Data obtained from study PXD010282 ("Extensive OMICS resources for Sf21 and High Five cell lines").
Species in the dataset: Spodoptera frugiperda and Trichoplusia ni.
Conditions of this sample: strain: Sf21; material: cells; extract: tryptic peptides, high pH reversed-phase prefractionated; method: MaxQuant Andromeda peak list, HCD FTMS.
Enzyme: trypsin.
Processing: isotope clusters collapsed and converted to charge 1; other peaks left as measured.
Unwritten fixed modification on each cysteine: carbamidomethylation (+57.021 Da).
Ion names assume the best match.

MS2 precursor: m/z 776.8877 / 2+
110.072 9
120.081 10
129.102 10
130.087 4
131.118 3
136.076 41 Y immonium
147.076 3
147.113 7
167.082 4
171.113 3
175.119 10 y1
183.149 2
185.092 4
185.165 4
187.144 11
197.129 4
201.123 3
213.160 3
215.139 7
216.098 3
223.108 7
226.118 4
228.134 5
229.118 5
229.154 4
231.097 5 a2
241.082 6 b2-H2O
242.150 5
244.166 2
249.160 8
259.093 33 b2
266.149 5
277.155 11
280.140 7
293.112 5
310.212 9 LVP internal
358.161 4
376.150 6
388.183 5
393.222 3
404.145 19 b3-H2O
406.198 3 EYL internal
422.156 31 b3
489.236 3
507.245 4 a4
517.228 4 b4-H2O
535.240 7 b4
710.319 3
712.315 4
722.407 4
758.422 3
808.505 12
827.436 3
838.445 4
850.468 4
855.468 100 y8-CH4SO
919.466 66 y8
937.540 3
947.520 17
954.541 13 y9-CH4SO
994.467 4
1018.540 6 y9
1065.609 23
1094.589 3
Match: EEYLVPTSLM(+15.99)QAR
Confidence: 90%
Alternative assignments: none in contention
Modified residues: oxidation on M10; Chemical formula: C67H109N17O23S; Mass error: +0.4 ppm; Intensity explained: 57%; Measured neutral mass: 1551.761 Da